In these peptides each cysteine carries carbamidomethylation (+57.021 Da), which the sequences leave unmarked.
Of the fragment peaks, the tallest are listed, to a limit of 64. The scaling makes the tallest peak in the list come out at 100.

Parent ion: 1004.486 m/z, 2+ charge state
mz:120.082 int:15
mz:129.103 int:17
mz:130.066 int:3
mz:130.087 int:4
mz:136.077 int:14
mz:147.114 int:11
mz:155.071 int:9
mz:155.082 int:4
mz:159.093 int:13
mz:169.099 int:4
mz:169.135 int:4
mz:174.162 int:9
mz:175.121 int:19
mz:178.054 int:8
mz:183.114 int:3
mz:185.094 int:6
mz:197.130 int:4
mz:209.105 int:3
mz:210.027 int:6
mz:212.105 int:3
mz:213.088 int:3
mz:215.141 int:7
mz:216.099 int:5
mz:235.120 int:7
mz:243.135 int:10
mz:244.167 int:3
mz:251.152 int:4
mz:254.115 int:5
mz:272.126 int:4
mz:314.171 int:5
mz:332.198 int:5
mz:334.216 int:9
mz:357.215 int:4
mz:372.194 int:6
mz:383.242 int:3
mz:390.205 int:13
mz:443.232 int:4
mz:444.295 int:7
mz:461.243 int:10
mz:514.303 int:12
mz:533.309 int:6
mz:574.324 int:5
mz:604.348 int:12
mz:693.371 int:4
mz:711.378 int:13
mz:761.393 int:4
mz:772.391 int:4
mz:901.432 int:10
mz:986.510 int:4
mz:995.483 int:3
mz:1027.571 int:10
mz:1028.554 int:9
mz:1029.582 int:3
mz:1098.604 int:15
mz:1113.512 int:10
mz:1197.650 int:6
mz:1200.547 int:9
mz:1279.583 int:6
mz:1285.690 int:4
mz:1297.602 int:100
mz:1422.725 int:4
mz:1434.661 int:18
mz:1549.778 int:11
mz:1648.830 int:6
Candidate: ELFALHPSPDEEEPIER
Chance of being right: 99%
Also possible: none
PTMs: none
Molecular formula: C89H134N22O31
Theoretical neutral mass: 2006.9585 Da
Cleavages seen: 11 of 16
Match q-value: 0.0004
Observed mass: 2006.957 Da
Residues whose order the peaks leave open: E1-L2, P9-D10, P14-E16
Peak labels: 175.121 is y1+, 514.303 is y4+, 772.391 is y6+, 901.432 is y7+, 1113.512 is y9+, 1200.547 is y10+, 1297.602 is y11+, 1434.661 is y12+, 243.135 is b2+, 390.205 is b3+, 461.243 is b4+, 574.324 is b5+, 1279.583 is y11-H2O+, 372.194 is b3-H2O+, 443.232 is b4-H2O+, 693.371 is b6-H2O+, 215.141 is a2+, 995.483 is precursor-H2O++, 185.094 is internal PS, 213.088 is internal PD, 235.120 is internal HP, 251.152 is internal LH, 332.198 is internal LFA, 120.082 is imm F

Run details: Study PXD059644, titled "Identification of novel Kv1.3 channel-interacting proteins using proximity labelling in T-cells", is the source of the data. Organism of origin: Homo sapiens. Experimental condition: strain: Jurkat clone E6-1; material: cells; medium: RPMI-1640 with 10% FBS. The proteins were cleaved with trypsin. Which instrument? Q Exactive. These are deconvoluted peaks, so an ion of higher charge, the precursor included, can appear at its 1+ m/z.